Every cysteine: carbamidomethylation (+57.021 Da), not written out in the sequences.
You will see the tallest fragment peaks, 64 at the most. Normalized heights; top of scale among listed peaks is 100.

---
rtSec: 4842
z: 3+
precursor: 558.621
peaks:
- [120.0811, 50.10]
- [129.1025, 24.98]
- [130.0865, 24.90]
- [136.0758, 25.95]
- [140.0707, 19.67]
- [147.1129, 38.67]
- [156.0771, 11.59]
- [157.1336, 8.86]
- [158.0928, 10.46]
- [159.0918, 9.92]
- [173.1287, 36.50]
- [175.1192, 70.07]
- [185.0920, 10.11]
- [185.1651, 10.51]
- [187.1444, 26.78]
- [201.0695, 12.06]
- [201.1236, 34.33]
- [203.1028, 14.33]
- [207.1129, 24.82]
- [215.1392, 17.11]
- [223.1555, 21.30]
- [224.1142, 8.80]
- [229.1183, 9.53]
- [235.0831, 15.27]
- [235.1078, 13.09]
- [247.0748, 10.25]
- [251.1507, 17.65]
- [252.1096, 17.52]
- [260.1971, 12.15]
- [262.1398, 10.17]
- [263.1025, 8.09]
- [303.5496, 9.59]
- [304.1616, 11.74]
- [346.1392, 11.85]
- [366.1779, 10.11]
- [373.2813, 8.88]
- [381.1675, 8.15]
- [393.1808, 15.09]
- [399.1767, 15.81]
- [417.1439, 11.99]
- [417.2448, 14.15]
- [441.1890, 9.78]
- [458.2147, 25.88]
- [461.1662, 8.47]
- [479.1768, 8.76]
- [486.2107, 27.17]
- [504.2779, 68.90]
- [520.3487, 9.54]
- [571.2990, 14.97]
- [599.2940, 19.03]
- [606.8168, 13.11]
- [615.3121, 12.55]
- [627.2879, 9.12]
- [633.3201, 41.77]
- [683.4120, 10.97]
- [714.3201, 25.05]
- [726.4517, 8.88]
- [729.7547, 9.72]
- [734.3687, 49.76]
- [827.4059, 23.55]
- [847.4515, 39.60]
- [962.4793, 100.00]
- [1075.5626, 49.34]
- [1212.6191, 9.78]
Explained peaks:
ion	m/z
y8+	962.4793
y1+	175.1192
y4+	504.2779
Imm-F	120.0811
y6+	734.3687
y9+	1075.5626
y5+	633.3201
y7+	847.4515
a2+	173.1287
b2+	201.1236
internal SFNH	486.2107
internal IT-CO	187.1444
internal SF-CO	207.1129
b7+	827.4059
internal HI-CO	223.1555
b5+	599.2940
internal HI	251.1507
internal NH	252.1096
internal IT	215.1392
internal FNH	399.1767
a5+	571.2990
y3+	417.2448
y10++	606.8168
internal SF	235.1078
y5-H2O+	615.3121
y2+	304.1616
y1-NH3+	158.0928
internal HID	366.1779
y10+	1212.6191
internal ID	229.1183
internal NH-CO	224.1142
Leading candidate: ISFNHIDITESLER
How sure: almost certain, 99%
Modified residues: none; Calculated mass: 1672.8420 Da; Share of listed intensity explained: 66%; Bonds covered: 11 of 13

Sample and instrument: Sample organism: Staphylococcus aureus. Recorded for this sample: strain: SA191REV (sequence type 239); material: cells; medium: LB. Digestion enzyme: trypsin. Instrument = Q Exactive HF.